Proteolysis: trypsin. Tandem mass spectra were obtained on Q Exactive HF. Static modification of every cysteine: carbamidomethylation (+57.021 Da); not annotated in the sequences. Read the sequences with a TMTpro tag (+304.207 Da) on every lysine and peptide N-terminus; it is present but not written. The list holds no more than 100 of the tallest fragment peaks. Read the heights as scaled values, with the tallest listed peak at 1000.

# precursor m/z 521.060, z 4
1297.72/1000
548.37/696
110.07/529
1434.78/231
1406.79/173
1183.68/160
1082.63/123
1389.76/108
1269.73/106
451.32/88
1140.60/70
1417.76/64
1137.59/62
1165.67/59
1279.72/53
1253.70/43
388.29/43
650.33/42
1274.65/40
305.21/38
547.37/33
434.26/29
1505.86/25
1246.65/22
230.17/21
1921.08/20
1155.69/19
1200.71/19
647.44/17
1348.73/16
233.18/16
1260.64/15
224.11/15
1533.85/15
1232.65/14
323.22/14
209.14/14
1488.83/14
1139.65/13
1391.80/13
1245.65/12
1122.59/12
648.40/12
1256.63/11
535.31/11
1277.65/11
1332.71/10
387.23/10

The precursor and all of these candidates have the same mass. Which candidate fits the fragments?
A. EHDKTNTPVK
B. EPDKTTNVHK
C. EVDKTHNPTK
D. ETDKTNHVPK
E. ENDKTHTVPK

Selected: D, ETDKTNHVPK.

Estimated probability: 99%
Identified fragments:
451.32,y1 +K
548.37,y2 +P
647.44,y3 +V
434.26,b1 +E
535.31,b2 +T
650.33,b3 +D
1082.63,b4 +K
1183.68,b5 +T
1297.72,b6 +N
1434.78,b7 +H
1533.85,b8 +V
1165.67,b5-H2O
1279.72,b6-H2O
1417.76,b7-NH3
1155.69,a5
1269.73,a6
1406.79,a7
1505.86,a8
648.40,int. KTN
110.07,imm. H
305.21,cleaved tag